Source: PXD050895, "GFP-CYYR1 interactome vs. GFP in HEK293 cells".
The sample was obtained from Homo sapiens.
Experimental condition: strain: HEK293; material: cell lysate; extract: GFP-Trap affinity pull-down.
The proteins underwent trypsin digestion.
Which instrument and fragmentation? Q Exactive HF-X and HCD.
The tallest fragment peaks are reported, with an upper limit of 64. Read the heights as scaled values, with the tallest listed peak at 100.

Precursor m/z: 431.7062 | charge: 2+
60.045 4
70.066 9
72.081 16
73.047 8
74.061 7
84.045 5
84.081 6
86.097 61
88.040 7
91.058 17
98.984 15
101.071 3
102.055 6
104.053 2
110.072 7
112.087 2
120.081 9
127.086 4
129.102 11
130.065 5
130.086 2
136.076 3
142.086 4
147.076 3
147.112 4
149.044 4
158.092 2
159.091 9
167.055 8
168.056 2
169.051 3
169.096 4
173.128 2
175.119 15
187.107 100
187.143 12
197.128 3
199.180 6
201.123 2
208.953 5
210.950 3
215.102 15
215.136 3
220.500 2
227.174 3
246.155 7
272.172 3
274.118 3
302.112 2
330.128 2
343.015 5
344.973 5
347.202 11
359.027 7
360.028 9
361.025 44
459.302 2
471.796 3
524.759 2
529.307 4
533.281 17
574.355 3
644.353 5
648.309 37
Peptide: DVDWTAR (99%)
Modified residues: none; Molecular formula: C37H55N11O13; Error: -0.3 ppm; Matched intensity: 41%; Bonds covered: 5 of 6; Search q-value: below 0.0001; Protein match: Programmed cell death protein 2-like (PDCD2L, Q9BRP1); Position in protein: 155-161; Species: Homo sapiens; Observed mass: 861.398 Da
Peak identities:
y1+: 175.12
y2+: 246.16
y3+: 347.20
y4+: 533.28
y5+: 648.31
b2+: 215.10
b3+: 330.13
y1-NH3+: 158.09
a1+: 88.04
a2+: 187.11
V immonium: 72.08
T immonium: 74.06
R-NH3 immonium: 112.09
W immonium: 159.09